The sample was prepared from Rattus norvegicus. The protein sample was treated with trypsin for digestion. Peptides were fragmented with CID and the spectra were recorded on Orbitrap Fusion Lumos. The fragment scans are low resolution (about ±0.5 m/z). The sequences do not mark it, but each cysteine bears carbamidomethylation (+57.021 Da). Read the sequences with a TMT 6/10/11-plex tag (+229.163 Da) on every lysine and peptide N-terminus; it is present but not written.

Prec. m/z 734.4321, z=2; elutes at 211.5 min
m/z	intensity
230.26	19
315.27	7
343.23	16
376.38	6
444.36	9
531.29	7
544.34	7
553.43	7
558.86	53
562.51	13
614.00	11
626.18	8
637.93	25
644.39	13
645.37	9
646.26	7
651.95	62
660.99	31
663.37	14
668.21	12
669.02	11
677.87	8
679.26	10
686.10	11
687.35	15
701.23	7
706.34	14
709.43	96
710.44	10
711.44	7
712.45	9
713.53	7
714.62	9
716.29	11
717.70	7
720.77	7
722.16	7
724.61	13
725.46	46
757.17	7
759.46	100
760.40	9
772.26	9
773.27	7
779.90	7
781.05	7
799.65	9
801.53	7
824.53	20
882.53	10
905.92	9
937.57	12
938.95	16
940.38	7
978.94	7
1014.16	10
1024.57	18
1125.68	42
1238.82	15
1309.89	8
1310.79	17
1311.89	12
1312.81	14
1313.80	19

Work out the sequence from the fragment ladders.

The precursor has m/z 734.4321 and charge 2+, which gives a neutral mass of 1466.850 Da.

y ladder, starting at 19.018 for water plus a proton, read from the C-terminus:
y? 709.43: +690.41 = a gap, left open
y? 824.53: +115.10 = D
y? 937.57: +113.04 = L/I
y? 1024.57: +87.00 = S
y? 1125.68: +101.11 = T
The whole peptide (MH+) lies 342.18 above the last y ion, matching L/I with the terminal +229.16

Take a proton (1.007) as the start and read the b series from the N-terminus:
b1 343.23: +342.22 = L/I with the terminal +229.16
b2 444.36: +101.13 = T
b3 531.29: +86.93 = S
b4 644.39: +113.10 = L/I
b5 759.46: +115.07 = D
From the final b ion to the whole peptide (MH+ minus water): 690.39 = a gap, left open

So far the sequence reads LTSLD{690.41}, with masses in place of the unread parts. L = Leu or Ile.

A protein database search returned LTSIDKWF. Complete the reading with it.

690.41 Da is K(+229.16)WF, whose residues add up to 690.406.
Peptide mass: 1466.854 Da (calculated).

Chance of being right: 0.99
Interpreted peaks:
y(3)	709.43
y(4)	824.53
y(5)	937.57
y(6)	1024.57
y(7)	1125.68
b(1)	343.23
b(2)	444.36
b(3)	531.29
b(4)	644.39
b(5)	759.46
b(6)^2	558.86
b(7)^2	651.95
a(1)	315.27
parent-H2O^2	725.46
y(3) isotope	710.44
b(5) isotope	760.40